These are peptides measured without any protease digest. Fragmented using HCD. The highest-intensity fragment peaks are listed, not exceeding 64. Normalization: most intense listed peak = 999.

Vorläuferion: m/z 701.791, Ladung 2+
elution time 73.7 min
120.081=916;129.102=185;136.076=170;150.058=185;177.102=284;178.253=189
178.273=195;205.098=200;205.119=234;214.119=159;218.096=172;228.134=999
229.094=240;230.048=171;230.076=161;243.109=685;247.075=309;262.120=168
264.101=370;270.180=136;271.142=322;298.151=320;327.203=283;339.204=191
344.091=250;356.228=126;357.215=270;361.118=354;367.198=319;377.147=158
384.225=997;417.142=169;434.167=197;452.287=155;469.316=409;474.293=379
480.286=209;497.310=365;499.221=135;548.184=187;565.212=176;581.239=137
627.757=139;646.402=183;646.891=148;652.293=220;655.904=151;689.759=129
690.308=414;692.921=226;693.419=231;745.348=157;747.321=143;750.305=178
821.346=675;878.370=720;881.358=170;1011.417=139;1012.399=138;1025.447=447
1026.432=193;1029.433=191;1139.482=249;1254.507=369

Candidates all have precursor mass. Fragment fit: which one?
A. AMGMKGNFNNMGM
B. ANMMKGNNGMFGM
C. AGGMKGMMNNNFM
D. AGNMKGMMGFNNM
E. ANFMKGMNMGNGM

D.

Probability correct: 0.99
Peaks accounted for:
F immonium: 120.081
y1: 150.058
b3: 243.109
y2-NH3: 247.075
y2: 264.101
y3-NH3: 361.118
y5-NH3: 565.212
b7: 690.308
b8: 821.346
b9: 878.370
y9-NH3: 1012.399
b10: 1025.447
y9: 1029.433
b11: 1139.482